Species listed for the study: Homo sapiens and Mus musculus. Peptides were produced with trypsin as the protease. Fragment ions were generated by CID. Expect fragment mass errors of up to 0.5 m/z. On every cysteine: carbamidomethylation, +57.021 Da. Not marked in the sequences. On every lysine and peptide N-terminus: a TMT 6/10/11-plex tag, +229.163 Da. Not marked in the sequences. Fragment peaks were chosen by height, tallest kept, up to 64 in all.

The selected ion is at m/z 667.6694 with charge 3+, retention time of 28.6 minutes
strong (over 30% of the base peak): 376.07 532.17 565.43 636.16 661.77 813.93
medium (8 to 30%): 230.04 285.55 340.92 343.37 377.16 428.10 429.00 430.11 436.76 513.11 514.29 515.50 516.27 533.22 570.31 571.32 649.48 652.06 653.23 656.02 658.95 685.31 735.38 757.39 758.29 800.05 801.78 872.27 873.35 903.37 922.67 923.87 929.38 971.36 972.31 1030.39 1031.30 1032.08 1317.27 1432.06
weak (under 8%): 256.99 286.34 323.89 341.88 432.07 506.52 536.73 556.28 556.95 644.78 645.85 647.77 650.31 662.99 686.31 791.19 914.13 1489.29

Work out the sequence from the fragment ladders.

The precursor at m/z 667.6694, charge 3+, has a neutral mass of 1999.986 Da.

Reading from the C-terminal end, the y series starts at water plus a proton (19.018):
y1 376.07: +357.05 = K(+229.16)
y2 513.11: +137.04 = H
y3 570.31: +57.20 = G
y4 685.31: +115.00 = D
y5 800.05: +114.74 = D
y6 929.38: +129.33 = E
y7 1030.39: +101.01 = T
Between the last y ion and the whole peptide (MH+): 970.60 = a stretch that the mass alone does not identify

Starting from a proton (1.007), the b series reads from the N-terminus:
b? 532.17: +531.16 = a stretch that the mass alone does not identify
b? 757.39: +225.22 = a gap that fits P + Q (order open)
b? 872.27: +114.88 = D
b? 971.36: +99.09 = V

Combined: [531.16][225.22]DVTEDDGHK. These steps give only the mass of each gap.

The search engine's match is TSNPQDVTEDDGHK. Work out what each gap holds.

531.16 Da is [TMT6plex]-TSN, whose residues add up to 531.286.
225.22 Da is PQ, whose residues add up to 225.111.
Whole peptide: calculated 1999.985 Da, measured 1999.986.

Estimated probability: 0.99
Matched peaks: 376.07 [y1] | 513.11 [y2] | 256.99 [y2(2+)] | 570.31 [y3] | 285.55 [y3(2+)] | 685.31 [y4] | 343.37 [y4(2+)] | 800.05 [y5] | 929.38 [y6] | 1030.39 [y7] | 515.50 [y7(2+)] | 565.43 [y8(2+)] | 735.38 [y11(2+)] | 532.17 [b3] | 757.39 [b5] | 872.27 [b6] | 436.76 [b6(2+)] | 971.36 [b7] | 536.73 [b8(2+)] | 658.95 [b10(2+)] | 556.28 [y8-H2O(2+)] | 661.77 [precursor-H2O(3+)] | 533.22 [b3 13C] | 686.31 [y4 13C] | 1031.30 [y7 13C]